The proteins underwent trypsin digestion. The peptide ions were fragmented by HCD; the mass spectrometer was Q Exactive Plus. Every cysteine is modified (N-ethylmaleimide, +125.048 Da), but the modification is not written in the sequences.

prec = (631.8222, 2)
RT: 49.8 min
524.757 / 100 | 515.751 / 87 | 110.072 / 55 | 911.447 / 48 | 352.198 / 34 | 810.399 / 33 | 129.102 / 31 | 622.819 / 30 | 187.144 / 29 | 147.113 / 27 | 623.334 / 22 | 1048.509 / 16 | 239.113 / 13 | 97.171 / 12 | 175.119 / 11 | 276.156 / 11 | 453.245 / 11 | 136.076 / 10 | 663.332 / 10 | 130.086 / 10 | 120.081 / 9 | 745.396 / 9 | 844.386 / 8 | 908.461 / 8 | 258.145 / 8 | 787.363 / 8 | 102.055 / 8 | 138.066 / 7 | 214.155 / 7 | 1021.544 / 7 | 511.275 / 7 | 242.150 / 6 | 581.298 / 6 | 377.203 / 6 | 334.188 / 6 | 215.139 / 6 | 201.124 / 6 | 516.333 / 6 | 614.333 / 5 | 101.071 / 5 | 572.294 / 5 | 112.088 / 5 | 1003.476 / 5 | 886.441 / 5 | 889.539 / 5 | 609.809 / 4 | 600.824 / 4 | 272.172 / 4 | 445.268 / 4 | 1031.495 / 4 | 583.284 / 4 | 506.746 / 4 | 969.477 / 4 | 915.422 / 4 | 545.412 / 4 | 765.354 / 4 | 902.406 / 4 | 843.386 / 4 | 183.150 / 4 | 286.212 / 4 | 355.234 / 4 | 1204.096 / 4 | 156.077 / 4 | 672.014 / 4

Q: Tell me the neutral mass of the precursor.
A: 1261.630 Da, which is the difference m/z − 1.00728 multiplied by 2.

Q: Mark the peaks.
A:
147.11: y1 +K
276.16: y2 +E
377.20: y3 +T
663.33: y6 +TAN
810.40: y7 +F
911.45: y8 +T
1048.51: y9 +H
524.76: y9^2
581.30: y10^2 +L
215.14: b2 +TL
352.20: b3 +H
453.25: b4 +T
886.44: b8
129.10: y1-18
130.09: y1-17
258.15: y2-18
515.75: y9-18^2
572.29: y10-18^2
334.19: b3-18
969.48: b9-18
187.14: a2
622.82: precursor-18^2
239.11: internal-HT
102.06: imm(E)
110.07: imm(H)
120.08: imm(F)

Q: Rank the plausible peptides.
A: TLHTFTANTEK
ID confidence: 0.99